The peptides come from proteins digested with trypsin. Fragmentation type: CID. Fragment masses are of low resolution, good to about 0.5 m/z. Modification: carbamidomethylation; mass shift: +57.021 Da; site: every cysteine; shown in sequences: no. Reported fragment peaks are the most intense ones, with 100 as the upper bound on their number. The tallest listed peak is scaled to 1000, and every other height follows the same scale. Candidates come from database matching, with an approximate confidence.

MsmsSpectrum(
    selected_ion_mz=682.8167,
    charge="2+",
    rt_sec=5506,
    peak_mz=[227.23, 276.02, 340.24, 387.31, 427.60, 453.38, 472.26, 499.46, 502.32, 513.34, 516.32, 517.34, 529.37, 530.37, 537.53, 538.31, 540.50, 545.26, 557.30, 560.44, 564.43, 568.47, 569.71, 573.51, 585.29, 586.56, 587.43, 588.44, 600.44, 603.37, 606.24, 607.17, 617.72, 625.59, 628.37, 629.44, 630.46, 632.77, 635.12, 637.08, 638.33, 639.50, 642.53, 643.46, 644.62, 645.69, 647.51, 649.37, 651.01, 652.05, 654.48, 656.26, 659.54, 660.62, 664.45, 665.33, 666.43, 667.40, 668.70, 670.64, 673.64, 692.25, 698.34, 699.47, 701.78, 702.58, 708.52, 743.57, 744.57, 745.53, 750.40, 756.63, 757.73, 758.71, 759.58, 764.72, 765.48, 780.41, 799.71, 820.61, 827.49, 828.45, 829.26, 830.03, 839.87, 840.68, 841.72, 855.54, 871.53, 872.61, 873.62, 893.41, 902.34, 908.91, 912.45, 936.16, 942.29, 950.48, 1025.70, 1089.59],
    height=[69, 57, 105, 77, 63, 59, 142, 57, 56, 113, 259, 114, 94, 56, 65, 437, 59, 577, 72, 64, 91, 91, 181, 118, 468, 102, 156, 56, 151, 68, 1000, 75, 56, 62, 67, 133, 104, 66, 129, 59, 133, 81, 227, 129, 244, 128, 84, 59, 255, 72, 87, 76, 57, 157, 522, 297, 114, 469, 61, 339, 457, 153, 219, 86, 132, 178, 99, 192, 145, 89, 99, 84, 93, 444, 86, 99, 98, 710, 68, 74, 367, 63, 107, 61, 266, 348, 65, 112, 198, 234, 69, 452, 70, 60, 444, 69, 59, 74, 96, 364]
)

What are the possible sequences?
CDPVILEPM(ox)M(ox)K
ID confidence: 98%

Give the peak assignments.
y4	538.31
y5	667.40
y6	780.41
y7	893.41
y9	1089.59
y9^2+	545.26
b2	276.02
b4	472.26
b5	585.29
b6	698.34
b7	827.49
y5-H2O	649.37
a5	557.30
precursor-H2O^2+	673.64
b6 iso1	699.47
b7 iso1	828.45

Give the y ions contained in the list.
y4, y5, y6, y7 and y9.

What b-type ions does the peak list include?
b2, b4, b5, b6 and b7.